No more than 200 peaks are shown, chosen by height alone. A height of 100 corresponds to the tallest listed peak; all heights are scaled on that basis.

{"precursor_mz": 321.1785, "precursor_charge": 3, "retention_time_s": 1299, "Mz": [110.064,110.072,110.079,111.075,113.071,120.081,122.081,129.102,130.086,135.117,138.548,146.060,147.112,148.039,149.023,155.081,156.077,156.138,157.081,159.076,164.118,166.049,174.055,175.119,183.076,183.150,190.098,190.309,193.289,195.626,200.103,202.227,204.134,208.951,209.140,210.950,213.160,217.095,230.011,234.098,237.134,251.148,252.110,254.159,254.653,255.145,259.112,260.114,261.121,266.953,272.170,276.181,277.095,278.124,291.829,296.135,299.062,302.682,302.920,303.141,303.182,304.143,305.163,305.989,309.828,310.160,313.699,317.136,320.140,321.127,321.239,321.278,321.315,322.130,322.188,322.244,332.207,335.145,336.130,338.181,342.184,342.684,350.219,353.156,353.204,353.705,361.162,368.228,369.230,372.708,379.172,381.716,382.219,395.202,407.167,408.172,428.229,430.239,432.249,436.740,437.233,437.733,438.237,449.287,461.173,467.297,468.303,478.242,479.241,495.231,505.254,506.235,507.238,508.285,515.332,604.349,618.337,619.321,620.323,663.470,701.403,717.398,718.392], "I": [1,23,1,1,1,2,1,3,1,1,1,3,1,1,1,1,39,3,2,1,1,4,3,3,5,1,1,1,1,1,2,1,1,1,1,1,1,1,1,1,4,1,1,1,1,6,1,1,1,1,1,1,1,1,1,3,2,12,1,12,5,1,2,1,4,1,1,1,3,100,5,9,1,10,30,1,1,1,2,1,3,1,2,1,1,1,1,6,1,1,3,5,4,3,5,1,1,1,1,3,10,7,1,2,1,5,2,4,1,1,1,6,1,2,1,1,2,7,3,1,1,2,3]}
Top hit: AQGTHVLVH (0.99)
Modified residues: none
Chemical formula: C42H68N14O12
Theoretical neutral mass: 960.5141 Da
Share of listed intensity explained: 36%
Cleavages seen: 7 of 8
From protein: Protein phosphatase Slingshot homolog 3 (SSH3, Q8TE77)
Location: 404-412
Precursor neutral mass: 960.514 Da
Order not shown by the fragments: A1-Q2
Ion assignments:
imm. H	110.072
imm. H 13C	111.075
y1	156.077
y1 13C	157.081
internal GT	159.076
b2-NH3	183.076
b2	200.103
internal VL	213.160
y2-H2O	237.134
y2	255.145
internal GTH-H2O	278.124
internal GTH	296.135
y5++	302.682
y5++ 13C	303.182
internal THV	338.181
y3-H2O	350.219
y6++	353.204
y6++ 13C	353.705
y3	368.228
y3 13C	369.230
y7-H2O++	372.708
y7++	381.716
y7++ 13C	382.219
internal GTHV	395.202
y8-H2O++	436.740
y8-NH3++	437.233
y8-NH3++ 13C	437.733
y8-NH3++ 13C2	438.237
y4-H2O	449.287
y4	467.297
y4 13C	468.303
b5	495.231

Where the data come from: Taxon: Homo sapiens. Note that fragmentation was by HCD.